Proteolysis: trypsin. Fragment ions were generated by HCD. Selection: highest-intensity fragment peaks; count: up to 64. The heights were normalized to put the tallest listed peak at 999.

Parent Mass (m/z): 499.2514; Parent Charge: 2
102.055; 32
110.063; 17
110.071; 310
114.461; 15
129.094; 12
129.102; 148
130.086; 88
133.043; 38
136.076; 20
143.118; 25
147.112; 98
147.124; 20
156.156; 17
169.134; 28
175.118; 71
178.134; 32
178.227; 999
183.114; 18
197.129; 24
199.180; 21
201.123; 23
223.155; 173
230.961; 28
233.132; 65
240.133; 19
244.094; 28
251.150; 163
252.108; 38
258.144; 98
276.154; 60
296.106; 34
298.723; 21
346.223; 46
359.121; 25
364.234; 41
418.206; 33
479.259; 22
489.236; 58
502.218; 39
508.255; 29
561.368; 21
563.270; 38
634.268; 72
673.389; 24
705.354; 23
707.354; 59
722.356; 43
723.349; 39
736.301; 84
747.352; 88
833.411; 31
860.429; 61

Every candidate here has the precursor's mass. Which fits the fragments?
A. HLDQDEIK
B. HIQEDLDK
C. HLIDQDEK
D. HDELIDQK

Candidate C.

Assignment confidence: secure
Fragment ions:
  102.055 imm(E)
  110.071 imm(H)
  129.102 y1-H2O
  130.086 y1-NH3
  147.112 y1
  223.155 a2
  240.133 b4^2
  251.150 b2
  258.144 y2-H2O
  276.154 y2
  346.223 b3-H2O
  359.121 internal DQD
  364.234 b3
  479.259 b4
  502.218 y4-NH3
  634.268 y5
  747.352 y6
  860.429 y7